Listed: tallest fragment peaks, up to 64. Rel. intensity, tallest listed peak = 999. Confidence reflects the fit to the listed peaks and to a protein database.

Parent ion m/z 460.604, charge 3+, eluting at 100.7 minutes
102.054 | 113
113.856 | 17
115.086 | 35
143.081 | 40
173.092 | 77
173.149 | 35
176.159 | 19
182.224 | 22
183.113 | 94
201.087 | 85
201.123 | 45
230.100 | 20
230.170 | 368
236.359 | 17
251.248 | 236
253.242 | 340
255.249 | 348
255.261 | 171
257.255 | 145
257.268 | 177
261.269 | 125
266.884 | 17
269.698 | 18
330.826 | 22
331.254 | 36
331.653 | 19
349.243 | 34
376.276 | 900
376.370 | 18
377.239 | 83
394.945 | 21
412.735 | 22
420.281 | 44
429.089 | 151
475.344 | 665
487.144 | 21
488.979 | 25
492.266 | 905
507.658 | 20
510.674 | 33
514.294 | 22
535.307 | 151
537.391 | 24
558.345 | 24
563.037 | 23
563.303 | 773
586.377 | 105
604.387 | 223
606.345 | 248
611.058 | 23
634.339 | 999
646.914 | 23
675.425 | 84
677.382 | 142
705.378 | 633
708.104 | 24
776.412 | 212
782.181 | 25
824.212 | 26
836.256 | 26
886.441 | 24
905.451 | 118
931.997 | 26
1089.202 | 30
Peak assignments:
b4+	634.339
b2+	492.266
y1+	376.276
b3+	563.303
y2+	475.344
b5+	705.378
whole tag	230.170
a4+	606.345
y3+	604.387
b6+	776.412
a3+	535.307
a5+	677.382
b7+	905.451
immonium E	102.054
y3-H2O+	586.377
int(AE)	201.087
y4+	675.425
b1+	377.239
int(AE-CO)	173.092
int(AA)	143.081
int(AA-CO)	115.086
a1+	349.243
Best candidate: (+229.16)-FDAAAAEVK(+229.16)
Probability correct: 99%
Formula: C57[13C]8H104N12[15N]2O18 | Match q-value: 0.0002 | Residues the ladder does not order: none

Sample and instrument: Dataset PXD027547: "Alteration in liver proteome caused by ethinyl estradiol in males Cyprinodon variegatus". Origin (species): Cyprinodon variegatus. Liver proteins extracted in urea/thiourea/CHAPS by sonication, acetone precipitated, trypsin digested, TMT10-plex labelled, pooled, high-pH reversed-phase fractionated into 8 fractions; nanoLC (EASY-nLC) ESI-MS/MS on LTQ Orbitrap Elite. Sample conditions: run type: fraction series; material: liver; sex: male; TMT mix: 5 ethinyl estradiol 100 ng/L pools and 5 solvent control (DMSO) pools; time: 7 days exposure. The peptides come from proteins digested with trypsin. Mass spectrometer used: LTQ Orbitrap Elite.